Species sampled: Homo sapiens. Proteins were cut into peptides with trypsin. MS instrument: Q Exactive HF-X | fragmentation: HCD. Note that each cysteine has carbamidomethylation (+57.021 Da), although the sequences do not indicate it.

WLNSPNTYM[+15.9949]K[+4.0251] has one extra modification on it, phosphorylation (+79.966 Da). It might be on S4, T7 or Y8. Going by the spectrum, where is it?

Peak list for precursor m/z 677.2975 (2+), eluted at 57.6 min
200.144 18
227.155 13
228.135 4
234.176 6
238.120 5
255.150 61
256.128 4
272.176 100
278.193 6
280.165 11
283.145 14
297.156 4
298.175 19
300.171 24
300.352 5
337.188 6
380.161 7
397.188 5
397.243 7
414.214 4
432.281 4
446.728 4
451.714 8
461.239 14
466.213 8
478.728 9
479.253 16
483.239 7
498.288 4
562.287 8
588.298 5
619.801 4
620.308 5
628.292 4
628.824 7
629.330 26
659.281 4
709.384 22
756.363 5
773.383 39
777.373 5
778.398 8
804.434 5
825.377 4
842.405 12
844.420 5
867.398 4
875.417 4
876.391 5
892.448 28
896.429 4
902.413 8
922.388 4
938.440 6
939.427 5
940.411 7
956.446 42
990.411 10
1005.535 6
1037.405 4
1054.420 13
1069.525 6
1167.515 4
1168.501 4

A fit to y(4) at 562.287 and y(6) at 773.383 is obtained with S4 and not with T7. y(3) at 461.239, y(4) at 562.287 and y(6) at 773.383: consistent with S4, not with Y8. The answer is S4, corresponding to WLNS[+79.9663]PNTYM[+15.9949]K[+4.0251].

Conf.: 0.99
Fragment assignments: 228.135 [int LN], 234.176 [y(2)-CH4SO], 272.176 [a(2)], 280.165 [y(2)-H2O], 298.175 [y(2)], 300.171 [b(2)], 397.188 [b(3)-NH3], 397.243 [y(3)-CH4SO], 414.214 [b(3)], 461.239 [y(3)], 478.728 [y(8)-H3PO4^2], 483.239 [b(4)-H3PO4], 498.288 [y(4)-CH4SO], 562.287 [y(4)], 709.384 [y(6)-CH4SO], 756.363 [y(6)-NH3], 773.383 [y(6)], 842.405 [y(7)-H3PO4], 956.446 [y(8)-H3PO4], 1037.405 [y(8)-NH3], 1054.420 [y(8)], 1069.525 [y(9)-H3PO4], 1167.515 [y(9)]